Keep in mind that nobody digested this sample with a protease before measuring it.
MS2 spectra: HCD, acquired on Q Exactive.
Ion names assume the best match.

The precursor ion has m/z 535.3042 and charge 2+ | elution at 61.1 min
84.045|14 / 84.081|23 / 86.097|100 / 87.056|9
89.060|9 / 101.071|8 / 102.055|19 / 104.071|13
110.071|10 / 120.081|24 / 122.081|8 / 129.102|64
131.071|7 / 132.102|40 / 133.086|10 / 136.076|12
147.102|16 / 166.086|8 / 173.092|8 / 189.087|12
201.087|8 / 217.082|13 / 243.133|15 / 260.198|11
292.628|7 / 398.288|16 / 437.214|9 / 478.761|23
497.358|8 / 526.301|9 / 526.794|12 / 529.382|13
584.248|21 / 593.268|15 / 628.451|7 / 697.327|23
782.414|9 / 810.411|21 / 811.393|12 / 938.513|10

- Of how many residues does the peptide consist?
  9 residues long.

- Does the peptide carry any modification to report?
  Yes. Reportable: cyclisation to pyroglutamate on the N-terminus.

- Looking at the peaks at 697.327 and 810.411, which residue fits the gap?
  The spacing of 113.084 matches leucine or isoleucine (L/I), whose residue mass is 113.084.

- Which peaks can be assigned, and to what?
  {"132.10": "y1", "260.20": "y2", "529.38": "y4", "628.45": "y5", "697.33": "b6", "810.41": "b7", "938.51": "b8", "84.05": "a1", "782.41": "a7", "526.30": "prec-H2O^2", "526.79": "prec-NH3^2", "398.29": "internal-RLK", "497.36": "internal-VRLK", "84.08": "imm. K-NH3", "86.10": "imm. L/I", "87.06": "imm. N", "101.07": "imm. Q", "102.06": "imm. E"}

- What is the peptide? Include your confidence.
  (-17.03)-QESNVRLKL (confidence 99%)

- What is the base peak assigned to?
  m/z 86.097 is imm. L/I: the immonium ion of leucine or isoleucine.

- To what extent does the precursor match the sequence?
  The expected m/z is 535.3037, making the error +1.0 ppm.